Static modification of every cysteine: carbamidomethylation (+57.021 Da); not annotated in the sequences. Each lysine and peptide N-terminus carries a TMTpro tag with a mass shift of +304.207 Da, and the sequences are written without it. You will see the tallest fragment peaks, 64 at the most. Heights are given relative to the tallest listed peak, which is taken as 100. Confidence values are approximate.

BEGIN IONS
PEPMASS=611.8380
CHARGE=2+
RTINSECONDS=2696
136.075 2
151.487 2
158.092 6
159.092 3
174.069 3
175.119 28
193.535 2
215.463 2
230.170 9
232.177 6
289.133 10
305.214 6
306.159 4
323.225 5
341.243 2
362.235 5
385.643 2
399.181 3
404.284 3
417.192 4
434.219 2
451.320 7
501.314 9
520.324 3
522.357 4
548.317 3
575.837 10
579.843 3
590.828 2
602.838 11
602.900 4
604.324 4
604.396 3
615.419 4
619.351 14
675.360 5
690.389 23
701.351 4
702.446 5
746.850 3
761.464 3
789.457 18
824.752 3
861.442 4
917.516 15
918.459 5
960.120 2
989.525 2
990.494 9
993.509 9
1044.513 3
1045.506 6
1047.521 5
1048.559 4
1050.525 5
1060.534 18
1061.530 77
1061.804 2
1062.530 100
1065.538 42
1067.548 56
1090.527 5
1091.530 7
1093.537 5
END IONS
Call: GWAAVQMR (high, 99%)
Modified residues: only the fixed ones | Monoisotopic mass: 1221.6613 Da | Precursor neutral mass: 1221.661 Da
Peak assignments: [(175.12, "y1"), (306.16, "y2"), (434.22, "y3"), (604.32, "y5"), (675.36, "y6"), (861.44, "y7"), (362.24, "b1"), (548.32, "b2"), (619.35, "b3"), (690.39, "b4"), (789.46, "b5"), (917.52, "b6"), (1048.56, "b7"), (158.09, "y1-NH3"), (289.13, "y2-NH3"), (417.19, "y3-NH3"), (520.32, "a2"), (761.46, "a5"), (602.84, "precursor-H2O^2"), (159.09, "W immonium"), (305.21, "whole tag")]

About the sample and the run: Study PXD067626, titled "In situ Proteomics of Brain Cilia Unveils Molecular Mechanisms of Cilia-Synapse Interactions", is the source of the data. The sample was prepared from Mus musculus. For digestion, trypsin was used. Fragmented by HCD.